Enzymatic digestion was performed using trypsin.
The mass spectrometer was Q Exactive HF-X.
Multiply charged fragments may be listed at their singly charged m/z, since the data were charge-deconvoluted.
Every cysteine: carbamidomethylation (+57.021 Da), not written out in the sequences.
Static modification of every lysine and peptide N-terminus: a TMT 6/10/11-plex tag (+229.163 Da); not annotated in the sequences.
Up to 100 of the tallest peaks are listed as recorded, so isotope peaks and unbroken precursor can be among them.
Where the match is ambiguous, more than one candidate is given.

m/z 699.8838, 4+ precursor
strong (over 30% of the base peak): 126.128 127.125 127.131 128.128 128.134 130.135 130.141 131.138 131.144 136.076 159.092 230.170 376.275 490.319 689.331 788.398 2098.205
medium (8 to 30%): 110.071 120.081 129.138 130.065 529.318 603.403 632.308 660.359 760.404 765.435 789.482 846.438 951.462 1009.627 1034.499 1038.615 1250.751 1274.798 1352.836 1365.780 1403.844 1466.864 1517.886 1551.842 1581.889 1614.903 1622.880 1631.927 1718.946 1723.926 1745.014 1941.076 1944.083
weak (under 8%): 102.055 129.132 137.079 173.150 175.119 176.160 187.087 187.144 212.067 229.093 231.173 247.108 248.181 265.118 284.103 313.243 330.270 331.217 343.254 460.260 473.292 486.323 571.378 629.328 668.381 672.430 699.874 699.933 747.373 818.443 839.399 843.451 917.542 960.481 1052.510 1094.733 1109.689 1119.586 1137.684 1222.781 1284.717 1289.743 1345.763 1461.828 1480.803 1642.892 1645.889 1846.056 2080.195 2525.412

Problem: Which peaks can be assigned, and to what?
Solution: {"376.28": "y1", "490.32": "y2", "603.40": "y3", "789.48": "y4", "917.54": "y5", "1274.80": "y6", "1403.84": "y7", "1517.89": "y8", "1631.93": "y9", "1745.01": "y10", "1846.06": "y11", "331.22": "b1", "460.26": "b2", "632.31": "b4", "689.33": "b5", "788.40": "b6", "951.46": "b7", "1052.51": "b8", "473.29": "y2-17", "1614.90": "y9-17", "1034.50": "b8-18", "760.40": "a6", "102.06": "Imm-E", "136.08": "Imm-Y", "159.09": "Imm-W", "230.17": "cleaved tag", "126.13": "reporter ion", "127.13": "reporter ion", "127.13": "reporter ion", "128.13": "reporter ion", "128.13": "reporter ion", "129.13": "reporter ion", "129.14": "reporter ion", "130.14": "reporter ion", "130.14": "reporter ion", "131.14": "reporter ion", "131.14": "reporter ion", "137.08": "Imm-Y isotope", "231.17": "cleaved tag isotope"}

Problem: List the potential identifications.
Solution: TEGDGVYTLNNEKQWINK - near certain, 99%

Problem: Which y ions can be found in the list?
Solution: y1, y2, y3, y4, y5, y6, y7, y8, y9, y10 and y11.

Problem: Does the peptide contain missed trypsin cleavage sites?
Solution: Cleavage was missed after K13, for a total of 1.

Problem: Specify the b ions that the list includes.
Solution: b1, b2, b4, b5, b6, b7 and b8.

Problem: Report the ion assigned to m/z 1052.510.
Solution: m/z 1052.510, ion b8, the first 8 residues (TEGDGVYT), charge 1+.